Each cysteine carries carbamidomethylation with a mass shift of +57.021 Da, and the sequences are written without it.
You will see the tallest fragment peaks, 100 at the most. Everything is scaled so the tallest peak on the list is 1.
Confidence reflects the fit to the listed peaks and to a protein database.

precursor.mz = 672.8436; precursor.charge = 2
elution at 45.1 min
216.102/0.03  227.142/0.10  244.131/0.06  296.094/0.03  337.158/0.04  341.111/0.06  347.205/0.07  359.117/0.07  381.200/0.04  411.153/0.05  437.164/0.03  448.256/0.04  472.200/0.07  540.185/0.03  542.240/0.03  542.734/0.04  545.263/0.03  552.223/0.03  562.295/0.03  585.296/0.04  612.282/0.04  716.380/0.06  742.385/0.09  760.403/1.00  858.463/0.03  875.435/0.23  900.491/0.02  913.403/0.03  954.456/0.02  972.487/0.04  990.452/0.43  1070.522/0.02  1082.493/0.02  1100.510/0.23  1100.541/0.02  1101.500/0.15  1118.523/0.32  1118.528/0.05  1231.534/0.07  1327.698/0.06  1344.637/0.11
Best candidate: ILQDDPTNTATR
Est. probability: 0.99
Modifications: none
Elemental formula: C55H93N17O22
Calculated mass: 1343.6681 Da
Share of listed intensity explained: 68%
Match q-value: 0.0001
Protein's organism: Xenopus laevis
Labelled peaks: 760.403 -> y7, 990.452 -> y9, 1118.523 -> y10, 1100.510 -> y10-18, 875.435 -> y8, 1101.500 -> y10-17, 742.385 -> y7-18, 347.205 -> y3, 448.256 -> y4, 585.296 -> b5, 216.102 -> int. TN, 545.263 -> y5-17, 562.295 -> y5

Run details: Sampled organism(s): Xenopus laevis. Recorded for this sample: material: chromatin immunoprecipitate from sperm nuclei replicated in egg extract; extract: formaldehyde cross-linked chromatin immunoprecipitation, in-gel tryptic digest. Digestion was done with trypsin. Measurements were performed with TripleTOF 4600 as the instrument.